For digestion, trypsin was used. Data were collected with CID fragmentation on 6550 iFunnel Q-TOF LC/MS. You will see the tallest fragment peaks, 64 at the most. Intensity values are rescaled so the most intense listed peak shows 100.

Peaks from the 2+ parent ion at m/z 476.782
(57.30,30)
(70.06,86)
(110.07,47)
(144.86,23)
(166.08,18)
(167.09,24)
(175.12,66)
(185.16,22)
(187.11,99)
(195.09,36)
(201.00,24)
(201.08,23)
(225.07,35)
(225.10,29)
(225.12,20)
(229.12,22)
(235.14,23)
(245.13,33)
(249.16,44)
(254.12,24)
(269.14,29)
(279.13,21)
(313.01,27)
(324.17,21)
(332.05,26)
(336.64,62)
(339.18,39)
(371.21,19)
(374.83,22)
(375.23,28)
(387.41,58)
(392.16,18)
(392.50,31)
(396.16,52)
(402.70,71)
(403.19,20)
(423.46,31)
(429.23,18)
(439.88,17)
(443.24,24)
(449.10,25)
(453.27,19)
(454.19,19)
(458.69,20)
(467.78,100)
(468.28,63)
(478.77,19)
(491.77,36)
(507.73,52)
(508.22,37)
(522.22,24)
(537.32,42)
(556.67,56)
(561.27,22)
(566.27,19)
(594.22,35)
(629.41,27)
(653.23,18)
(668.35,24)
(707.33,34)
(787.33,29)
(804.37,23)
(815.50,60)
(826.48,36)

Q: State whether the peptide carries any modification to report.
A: Modifications to report: none.

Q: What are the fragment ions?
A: 110.07 is immonium H; 175.12 is y1; 225.10 is b2; 324.17 is b3; 467.78 is precursor-H2O++; 468.28 is precursor-NH3++; 629.41 is y5; 815.50 is y7

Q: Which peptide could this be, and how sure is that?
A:
1. HSVLVLER (probable)

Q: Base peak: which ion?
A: That peak, m/z 467.78, is precursor-H2O++: the whole peptide after loss of water.

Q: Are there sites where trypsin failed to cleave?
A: None.

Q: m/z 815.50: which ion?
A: m/z 815.50 is due to y7, that is, the last 7 residues (SVLVLER), charge 1+.